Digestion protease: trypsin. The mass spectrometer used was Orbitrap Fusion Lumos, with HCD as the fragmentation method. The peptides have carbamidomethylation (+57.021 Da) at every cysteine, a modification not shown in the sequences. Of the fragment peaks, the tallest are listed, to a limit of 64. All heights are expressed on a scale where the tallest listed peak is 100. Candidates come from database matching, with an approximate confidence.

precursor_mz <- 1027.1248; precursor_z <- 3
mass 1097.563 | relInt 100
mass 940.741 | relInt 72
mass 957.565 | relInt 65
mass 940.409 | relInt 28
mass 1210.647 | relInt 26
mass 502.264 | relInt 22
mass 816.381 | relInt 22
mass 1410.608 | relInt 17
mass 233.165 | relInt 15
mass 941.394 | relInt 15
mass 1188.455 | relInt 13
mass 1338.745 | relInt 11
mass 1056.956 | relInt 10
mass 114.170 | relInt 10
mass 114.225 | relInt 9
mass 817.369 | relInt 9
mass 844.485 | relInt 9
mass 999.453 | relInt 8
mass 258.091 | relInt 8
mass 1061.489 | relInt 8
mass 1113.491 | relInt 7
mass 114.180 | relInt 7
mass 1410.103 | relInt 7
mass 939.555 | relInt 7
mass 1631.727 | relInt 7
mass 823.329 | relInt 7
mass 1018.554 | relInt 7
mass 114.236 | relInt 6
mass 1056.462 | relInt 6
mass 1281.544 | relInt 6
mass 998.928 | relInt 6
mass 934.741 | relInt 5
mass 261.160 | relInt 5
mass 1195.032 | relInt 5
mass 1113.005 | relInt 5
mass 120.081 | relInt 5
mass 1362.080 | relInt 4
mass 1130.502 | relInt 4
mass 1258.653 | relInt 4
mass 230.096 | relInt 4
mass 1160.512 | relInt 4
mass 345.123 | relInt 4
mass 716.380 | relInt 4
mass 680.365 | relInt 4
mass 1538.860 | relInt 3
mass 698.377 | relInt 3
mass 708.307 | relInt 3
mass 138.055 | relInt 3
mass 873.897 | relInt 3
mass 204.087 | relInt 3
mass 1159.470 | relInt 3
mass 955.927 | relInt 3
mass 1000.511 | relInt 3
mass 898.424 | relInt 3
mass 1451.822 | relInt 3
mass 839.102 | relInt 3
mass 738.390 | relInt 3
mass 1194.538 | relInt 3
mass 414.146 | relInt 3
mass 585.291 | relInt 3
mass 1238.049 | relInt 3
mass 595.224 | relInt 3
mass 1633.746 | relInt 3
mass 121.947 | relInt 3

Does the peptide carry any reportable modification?
Negative.

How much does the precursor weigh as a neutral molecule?
3078.353 Da, i.e. (m/z − 1.00728) × 3.

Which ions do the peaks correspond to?
m/z 502.26: y(5)
m/z 738.39: y(7)
m/z 898.42: y(8)
m/z 1061.49: y(9)
m/z 816.38: y(15) 2+
m/z 873.90: y(16) 2+
m/z 998.93: y(18) 2+
m/z 1056.46: y(19) 2+
m/z 1113.01: y(20) 2+
m/z 1194.54: y(21) 2+
m/z 1238.05: y(22) 2+
m/z 1281.54: y(23) 2+
m/z 1410.10: y(25) 2+
m/z 940.41: y(25) 3+
m/z 261.16: b(2)
m/z 233.17: a(2)
m/z 120.08: F immonium
m/z 940.74: y(25) 3+ 13C
m/z 1056.96: y(19) 2+ 13C
m/z 1195.03: y(21) 2+ 13C
m/z 1410.61: y(25) 2+ 13C

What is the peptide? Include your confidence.
FLPCSSYLDSYDPSTGEVYCHVPNSGK, 0.99
Probable second peptide in the scan: VSESLSLKLPPNVVEESAR, 2+, precursor 1027.57. Ions: b(8) 844.49, b(9) 957.57, y(9) 1000.51, y(10) 1097.56, y(11) 1210.65, y(12) 1338.75, y(13) 1451.82, y(14) 1538.86